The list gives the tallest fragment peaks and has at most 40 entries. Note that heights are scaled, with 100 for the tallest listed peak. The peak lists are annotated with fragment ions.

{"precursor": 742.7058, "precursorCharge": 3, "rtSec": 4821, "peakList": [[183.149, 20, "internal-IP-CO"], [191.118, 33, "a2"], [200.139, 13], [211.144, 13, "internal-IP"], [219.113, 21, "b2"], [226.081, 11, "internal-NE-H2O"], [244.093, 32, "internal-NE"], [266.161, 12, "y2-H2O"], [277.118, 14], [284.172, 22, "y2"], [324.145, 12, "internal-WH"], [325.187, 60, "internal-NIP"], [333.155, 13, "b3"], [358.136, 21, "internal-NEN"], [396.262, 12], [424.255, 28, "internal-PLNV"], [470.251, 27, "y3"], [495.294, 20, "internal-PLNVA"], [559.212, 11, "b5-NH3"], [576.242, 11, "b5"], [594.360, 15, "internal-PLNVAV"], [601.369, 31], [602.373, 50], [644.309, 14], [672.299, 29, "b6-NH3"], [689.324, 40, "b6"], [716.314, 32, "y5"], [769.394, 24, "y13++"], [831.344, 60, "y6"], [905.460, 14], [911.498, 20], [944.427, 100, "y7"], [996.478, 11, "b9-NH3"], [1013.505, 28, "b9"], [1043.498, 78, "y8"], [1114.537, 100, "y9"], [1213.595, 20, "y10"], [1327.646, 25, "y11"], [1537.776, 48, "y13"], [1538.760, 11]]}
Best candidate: FANENIPLNVAVIDMDWHK
ID confidence: 0.99
Also possible: -
Modified residues: none
Theoretical neutral mass: 2225.0939 Da
Precursor error: +0.7 ppm
Bond coverage: 13 of 18
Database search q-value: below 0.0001
Protein match: alpha-glucosidase (SMACR_08406, A0A8S8ZKS2)
Observed mass: 2225.096 Da
Order taken from the database: F1-A2, E4-N5, P7-L8, M15-D16, H18-K19

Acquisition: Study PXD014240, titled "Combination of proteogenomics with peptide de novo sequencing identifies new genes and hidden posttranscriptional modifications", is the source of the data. The sample was taken from Sordaria macrospora. The sample: strain: R19027 (wild type); genotype: wild type; genome: PRJNA391581; material: mycelium; time: 7 days; medium: BMM liquid medium; method: trypsin digestion, pH 8. Enzyme: trypsin.